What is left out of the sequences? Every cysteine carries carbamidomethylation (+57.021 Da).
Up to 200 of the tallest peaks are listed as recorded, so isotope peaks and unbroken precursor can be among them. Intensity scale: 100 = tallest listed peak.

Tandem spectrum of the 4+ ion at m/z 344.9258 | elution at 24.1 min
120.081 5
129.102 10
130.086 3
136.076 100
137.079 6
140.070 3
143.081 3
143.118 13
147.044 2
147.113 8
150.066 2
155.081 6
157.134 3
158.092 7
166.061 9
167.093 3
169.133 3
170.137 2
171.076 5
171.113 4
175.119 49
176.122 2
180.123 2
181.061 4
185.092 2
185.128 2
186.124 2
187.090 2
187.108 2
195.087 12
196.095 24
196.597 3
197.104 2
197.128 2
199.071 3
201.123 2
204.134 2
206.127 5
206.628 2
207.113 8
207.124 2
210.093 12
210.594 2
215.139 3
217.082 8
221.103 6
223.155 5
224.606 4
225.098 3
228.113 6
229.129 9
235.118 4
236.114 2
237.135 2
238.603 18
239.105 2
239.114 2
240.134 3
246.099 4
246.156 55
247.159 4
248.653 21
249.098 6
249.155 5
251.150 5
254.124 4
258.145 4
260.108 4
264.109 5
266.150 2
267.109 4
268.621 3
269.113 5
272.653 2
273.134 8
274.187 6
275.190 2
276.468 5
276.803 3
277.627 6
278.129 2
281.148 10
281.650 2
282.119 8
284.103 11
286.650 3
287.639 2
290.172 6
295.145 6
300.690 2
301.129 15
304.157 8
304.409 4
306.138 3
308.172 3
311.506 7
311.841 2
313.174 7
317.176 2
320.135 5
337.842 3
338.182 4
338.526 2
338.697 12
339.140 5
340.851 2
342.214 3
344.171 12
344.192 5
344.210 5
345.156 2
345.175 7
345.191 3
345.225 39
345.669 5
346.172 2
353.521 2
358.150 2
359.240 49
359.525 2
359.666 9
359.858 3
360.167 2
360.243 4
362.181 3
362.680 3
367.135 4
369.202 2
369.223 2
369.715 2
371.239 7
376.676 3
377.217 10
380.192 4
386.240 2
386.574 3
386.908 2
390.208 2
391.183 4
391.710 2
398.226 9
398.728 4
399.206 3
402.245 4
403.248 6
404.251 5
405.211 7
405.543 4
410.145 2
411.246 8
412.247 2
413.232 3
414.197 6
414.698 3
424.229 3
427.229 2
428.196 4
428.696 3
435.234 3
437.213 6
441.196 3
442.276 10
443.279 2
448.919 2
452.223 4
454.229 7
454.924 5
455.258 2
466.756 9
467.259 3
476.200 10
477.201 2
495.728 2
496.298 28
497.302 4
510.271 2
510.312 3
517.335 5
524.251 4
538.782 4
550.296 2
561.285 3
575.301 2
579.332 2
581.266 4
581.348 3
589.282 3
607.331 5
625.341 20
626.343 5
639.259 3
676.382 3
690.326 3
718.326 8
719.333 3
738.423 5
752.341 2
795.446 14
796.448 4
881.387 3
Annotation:
175.119 → y1 +R
246.156 → y2 +A
359.240 → y3 +I
180.123 → y3 2+
496.298 → y4 +H
248.653 → y4 2+
625.341 → y5 +E
313.174 → y5 2+
738.423 → y6 +L
369.715 → y6 2+
795.446 → y7 +G
398.226 → y7 2+
466.756 → y8 2+ +H
311.506 → y8 3+
510.271 → y9 2+ +S
538.782 → y10 2+ +G
359.525 → y10 3+
405.211 → y11 3+ +H
304.157 → y11 4+
301.129 → b2 +YH
358.150 → b3 +G
639.259 → b6 +SHG
320.135 → b6 2+
752.341 → b7 +L
376.676 → b7 2+
881.387 → b8 +E
441.196 → b8 2+
158.092 → y1-NH3
229.129 → y2-NH3
342.214 → y3-NH3
607.331 → y5-H2O
273.134 → a2
143.118 → int. GL-CO
157.134 → int. IA-CO
167.093 → int. HG-CO
171.113 → int. GL
185.128 → int. IA
195.087 → int. HG
197.104 → int. SH-CO
223.155 → int. HI-CO
225.098 → int. SH
239.114 → int. EH-CO
249.098 → int. EH-H2O
251.150 → int. HI
264.109 → int. HGS-H2O
267.109 → int. EH
282.119 → int. HGS
308.172 → int. HGL
339.140 → int. GSHG
362.181 → int. LEH-H2O
380.192 → int. LEH
437.213 → int. HGLE
136.076 → imm Y
137.079 → imm Y isotope
176.122 → y1 isotope
247.159 → y2 isotope
249.155 → y4 2+ isotope
304.409 → y11 4+ isotope
311.841 → y8 3+ isotope
359.858 → y10 3+ isotope
398.728 → y7 2+ isotope
405.543 → y11 3+ isotope
467.259 → y8 2+ isotope
497.302 → y4 isotope
626.343 → y5 isotope
796.448 → y7 isotope
Sequence: YHGSHGLEHIAR
Posterior probability: 0.99
Cleavages seen: 11 of 11
Residues the ladder does not order: none

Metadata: The sample under study is from Homo sapiens. Conditions of this sample: clinical group: histologically normal; time: fetal; material: liver; extract: basic reversed-phase peptide fractionation; method: basic reversed-phase fractionation, LTQ Orbitrap Elite; fraction: 14. Fragmentation method: HCD.